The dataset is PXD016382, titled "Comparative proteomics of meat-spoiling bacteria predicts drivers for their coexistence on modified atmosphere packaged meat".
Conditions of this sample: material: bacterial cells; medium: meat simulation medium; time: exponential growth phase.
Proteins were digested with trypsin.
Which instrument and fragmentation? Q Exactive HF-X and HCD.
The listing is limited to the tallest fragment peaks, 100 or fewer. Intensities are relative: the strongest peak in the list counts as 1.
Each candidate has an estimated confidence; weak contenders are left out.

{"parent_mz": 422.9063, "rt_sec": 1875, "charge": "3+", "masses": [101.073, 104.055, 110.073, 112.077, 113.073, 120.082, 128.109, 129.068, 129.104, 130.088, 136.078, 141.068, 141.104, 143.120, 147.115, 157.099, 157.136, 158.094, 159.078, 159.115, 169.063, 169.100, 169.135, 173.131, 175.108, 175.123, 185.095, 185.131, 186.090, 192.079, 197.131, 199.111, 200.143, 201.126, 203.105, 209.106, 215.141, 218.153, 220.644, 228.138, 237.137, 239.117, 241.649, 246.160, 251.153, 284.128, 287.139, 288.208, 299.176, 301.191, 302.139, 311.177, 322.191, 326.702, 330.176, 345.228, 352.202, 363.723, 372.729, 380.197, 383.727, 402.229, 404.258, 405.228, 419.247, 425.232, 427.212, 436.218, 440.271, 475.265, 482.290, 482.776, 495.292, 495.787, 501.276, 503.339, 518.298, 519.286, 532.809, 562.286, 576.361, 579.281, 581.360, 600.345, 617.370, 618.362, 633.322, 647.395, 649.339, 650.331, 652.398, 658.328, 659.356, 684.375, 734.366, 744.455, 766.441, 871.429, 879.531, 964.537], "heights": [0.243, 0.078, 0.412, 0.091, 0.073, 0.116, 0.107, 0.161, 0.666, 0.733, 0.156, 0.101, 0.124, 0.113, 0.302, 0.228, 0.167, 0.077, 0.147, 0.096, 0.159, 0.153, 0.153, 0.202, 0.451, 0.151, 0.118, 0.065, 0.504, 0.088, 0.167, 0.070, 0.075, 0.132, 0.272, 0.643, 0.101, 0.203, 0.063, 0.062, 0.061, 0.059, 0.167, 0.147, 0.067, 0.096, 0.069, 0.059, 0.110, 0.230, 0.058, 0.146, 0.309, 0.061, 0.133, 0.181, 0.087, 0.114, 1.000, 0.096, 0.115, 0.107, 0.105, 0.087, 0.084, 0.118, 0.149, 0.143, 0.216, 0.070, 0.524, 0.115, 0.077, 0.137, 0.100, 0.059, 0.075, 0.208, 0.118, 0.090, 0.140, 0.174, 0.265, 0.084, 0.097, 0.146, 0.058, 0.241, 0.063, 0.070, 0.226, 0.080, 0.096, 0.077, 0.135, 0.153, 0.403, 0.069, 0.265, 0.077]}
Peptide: TTGQLNAVHVAR (prob. 99%)
PTMs: none; Formula: C53H91N19O17; Calculated mass: 1265.6840 Da; Precursor mass error: +10.3 ppm; Intensity explained: 29%; Backbone bonds with an ion: 9 of 11; Precursor neutral mass: 1265.697 Da; Residues the ladder does not order: G3-Q4
Fragment matches: y4 = 482.290, a2 = 175.108, immonium H = 110.073, y7 = 766.441, b2 = 203.105, y5 = 581.360, y8 = 879.531, immonium Q = 101.073, y6 = 652.398, y8++ = 440.271, y3 = 345.228, y4++ = 241.649, y1 = 175.123, y2 = 246.160, y9-NH3++ = 495.787, y10++ = 532.809, b2-H2O = 185.095, y7++ = 383.727, GQL internal = 299.176, b5 = 501.276, y1-NH3 = 158.094, TGQ internal = 287.139, y6++ = 326.702
Apparently also in the isolation window: VPAFKPGK, 2+, precursor 422.26. Ions: y1 = 147.115, b2 = 197.131, y3 = 301.191, y5 = 576.361, y6 = 647.395, y7 = 744.455